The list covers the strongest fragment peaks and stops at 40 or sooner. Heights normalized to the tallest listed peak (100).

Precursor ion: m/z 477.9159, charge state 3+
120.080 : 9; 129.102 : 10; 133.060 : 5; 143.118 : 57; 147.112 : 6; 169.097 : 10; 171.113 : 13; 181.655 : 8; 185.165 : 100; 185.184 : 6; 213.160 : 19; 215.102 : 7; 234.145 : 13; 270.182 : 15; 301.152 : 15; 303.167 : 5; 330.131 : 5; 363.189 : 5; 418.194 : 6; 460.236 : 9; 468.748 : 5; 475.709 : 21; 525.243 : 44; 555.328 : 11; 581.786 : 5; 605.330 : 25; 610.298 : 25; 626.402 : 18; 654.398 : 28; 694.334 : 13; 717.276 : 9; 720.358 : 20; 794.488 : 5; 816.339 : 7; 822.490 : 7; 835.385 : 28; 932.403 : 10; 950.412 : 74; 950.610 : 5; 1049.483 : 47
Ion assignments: 147.112 is y1+ +K, 234.145 is y2+ +S, 363.189 is y3+ +E, 605.330 is y6+ +GGK, 303.167 is y6++, 720.358 is y7+ +D, 835.385 is y8+ +D, 418.194 is y8++, 950.412 is y9+ +D, 475.709 is y9++, 1049.483 is y10+ +V, 525.243 is y10++, 581.786 is y11++ +I, 610.298 is y12++ +G, 213.160 is b2+ +LV, 270.182 is b3+ +G, 129.102 is y1-H2O+, 932.403 is y9-H2O+, 185.165 is a2+, 143.118 is internal GI-CO, 171.113 is internal GI, 215.102 is internal VD, 330.131 is internal VDD
Top hit: LVGIVDDDGGKESK
Match probability: 99%
Mods: none | Molecular formula: C60H102N16O24 | Precursor neutral mass: 1430.726 Da | Order taken from the database: L1-V2, G9-K11

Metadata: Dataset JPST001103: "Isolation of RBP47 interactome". The sample under study is from Arabidopsis thaliana. Experimental condition: material: leaf; extract: anti-GFP immunoprecipitate, on-bead tryptic digest. Digest: trypsin. MS used: LTQ Orbitrap.